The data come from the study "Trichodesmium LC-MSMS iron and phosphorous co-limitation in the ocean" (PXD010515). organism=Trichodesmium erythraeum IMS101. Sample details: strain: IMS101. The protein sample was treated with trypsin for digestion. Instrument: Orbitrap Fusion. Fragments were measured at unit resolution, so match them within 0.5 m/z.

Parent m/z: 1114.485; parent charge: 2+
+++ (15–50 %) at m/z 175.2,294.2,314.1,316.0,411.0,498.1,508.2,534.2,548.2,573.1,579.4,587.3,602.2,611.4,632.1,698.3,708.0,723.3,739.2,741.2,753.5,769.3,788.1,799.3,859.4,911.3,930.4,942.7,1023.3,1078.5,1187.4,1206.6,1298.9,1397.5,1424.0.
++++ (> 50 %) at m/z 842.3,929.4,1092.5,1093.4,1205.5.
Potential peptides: {"TTENSDNNFIYSGSSSETFK": "90%"}
Modifications: none | Intensity explained: 43% | Neutral mass: 2226.955 Da | Residues whose order the peaks leave open: T1-F9, G13-S14, S16-T18, F19-K20
Peak identities: a2+ = 175.2; y2+ = 294.2; b3-H2O+ = 314.1; y5+ = 611.4; y6+ = 698.3; y8+ = 842.3; b8-NH3+ = 859.4; y9-H2O+ = 911.3; y9+ = 929.4; y9+ isotope = 930.4; b9+ = 1023.3; y10+ = 1092.5; y11+ = 1205.5; y11+ isotope = 1206.6